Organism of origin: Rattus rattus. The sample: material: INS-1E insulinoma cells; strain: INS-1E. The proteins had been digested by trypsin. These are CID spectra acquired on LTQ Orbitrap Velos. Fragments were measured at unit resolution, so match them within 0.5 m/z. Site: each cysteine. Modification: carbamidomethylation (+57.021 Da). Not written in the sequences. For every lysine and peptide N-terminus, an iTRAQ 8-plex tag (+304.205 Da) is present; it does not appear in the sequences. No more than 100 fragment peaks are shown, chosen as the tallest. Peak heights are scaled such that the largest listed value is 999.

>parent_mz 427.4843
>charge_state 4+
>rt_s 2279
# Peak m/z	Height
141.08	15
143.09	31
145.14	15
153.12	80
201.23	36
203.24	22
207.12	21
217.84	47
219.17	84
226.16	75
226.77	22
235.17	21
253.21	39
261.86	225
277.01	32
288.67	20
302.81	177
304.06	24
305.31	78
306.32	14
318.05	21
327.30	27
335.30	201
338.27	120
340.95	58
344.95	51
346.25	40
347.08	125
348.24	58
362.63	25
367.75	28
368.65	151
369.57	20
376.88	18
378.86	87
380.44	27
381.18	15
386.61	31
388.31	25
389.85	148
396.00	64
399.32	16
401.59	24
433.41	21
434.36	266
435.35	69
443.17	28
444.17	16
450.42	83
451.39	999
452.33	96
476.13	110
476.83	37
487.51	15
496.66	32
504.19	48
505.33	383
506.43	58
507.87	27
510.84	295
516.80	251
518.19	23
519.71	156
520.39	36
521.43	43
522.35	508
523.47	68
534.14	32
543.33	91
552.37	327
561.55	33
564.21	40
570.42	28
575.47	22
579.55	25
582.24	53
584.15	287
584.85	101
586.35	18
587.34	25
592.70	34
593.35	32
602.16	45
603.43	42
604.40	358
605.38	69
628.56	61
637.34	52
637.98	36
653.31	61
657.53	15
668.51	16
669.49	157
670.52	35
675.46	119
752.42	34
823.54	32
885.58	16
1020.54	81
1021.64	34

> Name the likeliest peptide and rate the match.
EAVAM[Oxidation]ESFAK (prob. 0.99)

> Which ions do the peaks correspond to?
y2(2+) (261.86), b3(2+) (302.81), y3(2+) (335.30), b4(2+) (338.27), y4(2+) (378.86), y1-H2O (433.41), b1 (434.36), b1+i (435.35), y1 (451.39), y1+i (452.33), b6(2+) (476.13), b2 (505.33), b2+i (506.43), b7-H2O(2+) (510.84), y6(2+) (516.80), b7(2+) (519.71), y2 (522.35), y2+i (523.47), y7-H2O(2+) (543.33), y7(2+) (552.37), b3 (604.40), b3+i (605.38), y3 (669.49), y3+i (670.52), b4 (675.46), y5 (885.58), b7-H2O (1020.54), b7-H2O+i (1021.64)

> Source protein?
T-complex protein 1 subunit beta (Cct2, Q5XIM9, Rattus norvegicus), residues 432 to 441.

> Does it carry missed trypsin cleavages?
The peptide contains none.

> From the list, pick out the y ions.
y1, y2, y3, y4, y5, y6 and y7.

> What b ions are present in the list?
b1, b2, b3, b4, b6 and b7.